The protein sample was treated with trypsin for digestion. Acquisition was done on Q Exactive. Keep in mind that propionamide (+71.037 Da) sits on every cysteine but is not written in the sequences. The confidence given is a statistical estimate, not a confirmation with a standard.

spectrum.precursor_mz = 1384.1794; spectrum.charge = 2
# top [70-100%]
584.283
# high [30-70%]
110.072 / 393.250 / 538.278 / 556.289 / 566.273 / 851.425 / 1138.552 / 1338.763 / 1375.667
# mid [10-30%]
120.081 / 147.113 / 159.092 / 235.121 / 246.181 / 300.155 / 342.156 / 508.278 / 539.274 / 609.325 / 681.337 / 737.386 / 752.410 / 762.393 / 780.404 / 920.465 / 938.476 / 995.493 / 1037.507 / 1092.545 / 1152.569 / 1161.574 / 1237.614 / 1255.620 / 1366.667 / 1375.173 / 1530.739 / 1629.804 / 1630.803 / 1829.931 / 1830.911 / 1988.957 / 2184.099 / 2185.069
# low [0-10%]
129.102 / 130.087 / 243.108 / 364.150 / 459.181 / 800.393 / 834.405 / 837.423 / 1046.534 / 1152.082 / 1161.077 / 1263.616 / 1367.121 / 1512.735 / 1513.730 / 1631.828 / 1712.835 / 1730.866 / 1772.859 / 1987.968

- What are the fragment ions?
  {"147.113": "y1", "246.181": "y2", "393.250": "y3", "508.278": "y4", "609.325": "y5", "737.386": "y6", "851.425": "y7", "1037.507": "y8", "1138.552": "y9", "1237.614": "y10", "1512.735": "y12", "1772.859": "y14", "1987.968": "y17", "2184.099": "y19", "1161.077": "y20^2+", "300.155": "b3", "584.283": "b5", "681.337": "b6", "780.404": "b7", "837.423": "b8", "938.476": "b9", "995.493": "b10", "1092.545": "b11", "1255.620": "b12", "1530.739": "b14", "1629.804": "b15", "1730.866": "b16", "129.102": "y1-H2O", "130.087": "y1-NH3", "834.405": "y7-NH3", "1152.569": "y20-NH3^2+", "566.273": "b5-H2O", "762.393": "b7-H2O", "920.465": "b9-H2O", "1513.730": "b14-NH3", "1712.835": "b16-H2O", "556.289": "a5", "752.410": "a7", "1375.173": "p-H2O^2+", "1375.667": "p-NH3^2+", "235.121": "int(HP)", "243.108": "int(NQ)", "342.156": "int(GFH)", "364.150": "int(TDF)", "459.181": "int(NQTD)", "110.072": "immonium H", "120.081": "immonium F", "159.092": "immonium W", "1161.574": "y20^2+ M+1", "1630.803": "b15 M+1", "1988.957": "y17 M+1"}

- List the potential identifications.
  EIGFHPVGTGPYQFVTWNQTDFVK [0.99]

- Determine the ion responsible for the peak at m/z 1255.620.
  Peak at m/z 1255.620, assigned b12: the first 12 residues (EIGFHPVGTGPY), charge 1+.